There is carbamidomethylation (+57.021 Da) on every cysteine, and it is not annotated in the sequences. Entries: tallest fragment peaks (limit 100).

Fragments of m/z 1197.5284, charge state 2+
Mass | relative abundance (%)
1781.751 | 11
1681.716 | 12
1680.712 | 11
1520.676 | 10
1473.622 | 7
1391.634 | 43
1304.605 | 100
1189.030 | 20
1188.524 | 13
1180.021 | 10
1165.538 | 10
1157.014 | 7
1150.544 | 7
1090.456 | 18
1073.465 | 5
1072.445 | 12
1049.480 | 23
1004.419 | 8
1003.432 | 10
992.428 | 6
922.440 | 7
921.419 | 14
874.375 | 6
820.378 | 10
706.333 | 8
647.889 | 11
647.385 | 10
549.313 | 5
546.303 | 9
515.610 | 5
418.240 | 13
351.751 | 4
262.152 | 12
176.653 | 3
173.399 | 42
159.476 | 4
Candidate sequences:
* LVN[-17.0265]GVM[+15.9949]TCESPGTGATNCGAGVSR (prob. 0.70)
Identified fragments: y2 262.152, y4 418.240, y6 546.303, y7 706.333, y8 820.378, y9 921.419, y11 1049.480, y12 1150.544, y14 1304.605, y15 1391.634, y16 1520.676, y17 1680.712, y18 1781.751, b8 874.375, b9 1003.432, b10 1090.456, b15 1473.622, b10-H2O 1072.445, p-H2O++ 1188.524, p-NH3++ 1189.030, y17 isotope 1681.716

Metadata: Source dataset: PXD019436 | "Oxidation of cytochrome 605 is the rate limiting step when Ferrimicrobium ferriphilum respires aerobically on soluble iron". The sample was sourced from Ferrimicrobium acidiphilum DSM 19497. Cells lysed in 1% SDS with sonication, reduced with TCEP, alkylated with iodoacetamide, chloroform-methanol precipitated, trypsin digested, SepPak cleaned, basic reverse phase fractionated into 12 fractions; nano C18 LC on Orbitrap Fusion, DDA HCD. The sample: run type: fraction series; strain: DSM 19497; material: cells; fraction: basic reverse phase fraction 10. The digesting enzyme was trypsin. Instrument: Orbitrap Fusion; fragmentation: HCD.